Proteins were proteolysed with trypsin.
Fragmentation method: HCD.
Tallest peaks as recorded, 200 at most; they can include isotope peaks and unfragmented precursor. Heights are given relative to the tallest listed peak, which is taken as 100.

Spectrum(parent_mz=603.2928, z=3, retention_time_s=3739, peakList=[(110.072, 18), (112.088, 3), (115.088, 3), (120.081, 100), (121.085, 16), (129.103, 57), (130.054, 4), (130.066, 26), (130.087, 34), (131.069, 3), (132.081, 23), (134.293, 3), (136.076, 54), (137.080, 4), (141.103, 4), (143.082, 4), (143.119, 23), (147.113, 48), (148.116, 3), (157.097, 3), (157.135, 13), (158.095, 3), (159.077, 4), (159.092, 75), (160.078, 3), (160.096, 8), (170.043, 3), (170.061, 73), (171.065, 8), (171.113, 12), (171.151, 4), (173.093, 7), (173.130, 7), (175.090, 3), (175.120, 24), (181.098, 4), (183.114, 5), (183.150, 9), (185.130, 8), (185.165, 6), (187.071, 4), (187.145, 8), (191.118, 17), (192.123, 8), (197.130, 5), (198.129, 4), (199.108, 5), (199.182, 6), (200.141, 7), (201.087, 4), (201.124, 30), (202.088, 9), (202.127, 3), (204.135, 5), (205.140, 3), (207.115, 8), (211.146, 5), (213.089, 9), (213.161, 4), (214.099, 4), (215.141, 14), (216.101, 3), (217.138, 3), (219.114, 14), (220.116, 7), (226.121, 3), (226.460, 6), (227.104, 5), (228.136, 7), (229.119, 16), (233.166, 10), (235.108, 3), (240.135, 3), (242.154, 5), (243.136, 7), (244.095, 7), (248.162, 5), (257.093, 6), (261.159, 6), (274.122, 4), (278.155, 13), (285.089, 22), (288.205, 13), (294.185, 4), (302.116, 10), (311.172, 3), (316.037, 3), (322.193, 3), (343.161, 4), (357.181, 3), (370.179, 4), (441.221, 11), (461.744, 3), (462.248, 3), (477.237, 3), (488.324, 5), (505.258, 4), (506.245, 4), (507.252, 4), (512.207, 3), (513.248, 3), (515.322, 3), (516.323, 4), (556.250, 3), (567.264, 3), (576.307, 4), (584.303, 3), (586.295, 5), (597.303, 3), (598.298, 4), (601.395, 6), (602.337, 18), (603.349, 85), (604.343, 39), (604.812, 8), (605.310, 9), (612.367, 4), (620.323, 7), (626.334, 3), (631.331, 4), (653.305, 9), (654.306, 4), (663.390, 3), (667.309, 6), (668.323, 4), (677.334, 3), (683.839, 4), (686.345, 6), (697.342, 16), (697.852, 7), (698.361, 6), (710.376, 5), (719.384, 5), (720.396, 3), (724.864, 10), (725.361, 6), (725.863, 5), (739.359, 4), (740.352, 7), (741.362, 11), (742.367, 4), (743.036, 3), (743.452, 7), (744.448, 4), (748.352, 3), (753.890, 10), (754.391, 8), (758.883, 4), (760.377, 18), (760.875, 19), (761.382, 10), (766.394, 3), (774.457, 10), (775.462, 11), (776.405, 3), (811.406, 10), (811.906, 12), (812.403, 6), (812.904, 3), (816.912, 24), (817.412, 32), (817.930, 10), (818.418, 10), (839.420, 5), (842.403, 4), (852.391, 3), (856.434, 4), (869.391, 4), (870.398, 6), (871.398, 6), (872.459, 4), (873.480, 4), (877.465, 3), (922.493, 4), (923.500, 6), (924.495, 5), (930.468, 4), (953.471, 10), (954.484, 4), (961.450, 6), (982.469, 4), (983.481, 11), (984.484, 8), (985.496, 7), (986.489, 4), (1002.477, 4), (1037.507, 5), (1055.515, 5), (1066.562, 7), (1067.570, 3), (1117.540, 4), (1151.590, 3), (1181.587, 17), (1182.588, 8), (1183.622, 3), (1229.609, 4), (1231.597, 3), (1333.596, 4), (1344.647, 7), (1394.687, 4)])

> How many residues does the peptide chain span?
14 residues.

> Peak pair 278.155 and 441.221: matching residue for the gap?
Delta = 163.066; match: tyrosine (Y) (residue mass 163.063).

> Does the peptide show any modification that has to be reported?
Nope.

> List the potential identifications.
WDINEIDRLPDYMK
How sure: confident

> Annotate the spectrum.
147.113 [y1]; 278.155 [y2]; 441.221 [y3]; 556.250 [y4]; 653.305 [y5]; 766.394 [y6]; 922.493 [y7]; 461.744 [y7^2+]; 1037.507 [y8]; 697.342 [y11^2+]; 753.890 [y12^2+]; 811.406 [y13^2+]; 302.116 [b2]; 129.103 [y1-18]; 130.087 [y1-17]; 631.331 [y10-18^2+]; 869.391 [b7-17]; 513.248 [b8-17^2+]; 274.122 [a2]; 597.303 [parent-18^3+]; 343.161 [int(DIN)]; 357.181 [int(INE)]; 112.088 [immonium R-17]; 136.076 [immonium Y]; 159.092 [immonium W]; 137.080 [immonium Y M+1]; 148.116 [y1 M+1]; 160.096 [immonium W M+1]; 462.248 [y7^2+ M+1]; 654.306 [y5 M+1]; 754.391 [y12^2+ M+1]; 811.906 [y13^2+ M+1]; 812.403 [y13^2+ M+2]; 812.904 [y13^2+ M+3]

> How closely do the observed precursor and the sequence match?
theoretical_mz=603.2943; error=-2.5 ppm.